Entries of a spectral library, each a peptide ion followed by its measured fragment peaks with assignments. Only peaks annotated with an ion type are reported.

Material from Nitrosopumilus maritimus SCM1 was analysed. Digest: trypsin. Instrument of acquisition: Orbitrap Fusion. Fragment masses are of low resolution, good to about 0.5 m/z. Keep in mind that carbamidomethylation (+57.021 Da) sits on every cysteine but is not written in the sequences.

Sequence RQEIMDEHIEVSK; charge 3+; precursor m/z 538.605
129.09; 100 a1 or y1-H2O
147.12; 29 y1
285.25; 10 b2
333.23; 14 y3
414.26; 15 b3
462.34; 8 y4
520.28; 21 b8 2+
527.27; 34 b4
528.28; 11 b4 isotope
575.39; 13 y5
576.81; 13 b9 2+
641.34; 29 b10 2+ or b5-NH3
658.36; 12 b5
712.40; 11 y6
734.35; 9 b12 2+
773.40; 37 b6
774.42; 12 b6 isotope
902.46; 27 b7
903.41; 11 b7 isotope
ID confidence: 99%

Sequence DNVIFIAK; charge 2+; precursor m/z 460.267
120.13; 10 imm. F
129.16; 25 y1-H2O
147.14; 29 y1
200.22; 9 y2-H2O
202.19; 15 a2
212.14; 17 b2-H2O
213.16; 29 b2-NH3
218.21; 71 y2
230.14; 100 b2
301.21; 4 a3
312.16; 9 b3-NH3
329.18; 17 b3
331.28; 27 y3
425.27; 6 b4-NH3
442.26; 5 b4
478.37; 83 y4
479.33; 25 y4 isotope
591.46; 69 y5
592.44; 28 y5 isotope
690.53; 30 y6
691.52; 15 y6 isotope
ID confidence: 99%

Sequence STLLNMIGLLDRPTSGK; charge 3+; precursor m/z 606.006
147.13; 18 y1
161.16; 31 a2
171.11; 21 b2-H2O
187.21; 16 y2-NH3
189.13; 43 b2
284.15; 82 b3-H2O
302.15; 26 b3
415.27; 11 b4
489.25; 12 y5
522.34; 39 y10 2+
578.93; 49 y11 2+
644.29; 33 y12 2+
660.36; 12 b6
701.45; 80 y13 2+
757.98; 76 y14 2+
760.44; 28 y7
814.54; 45 y15 2+
873.46; 29 y8
874.50; 19 y8 isotope
986.64; 17 y9
1043.64; 100 y10
1044.59; 48 y10 isotope
1156.69; 29 y11
1157.70; 22 y11 isotope
ID confidence: 99%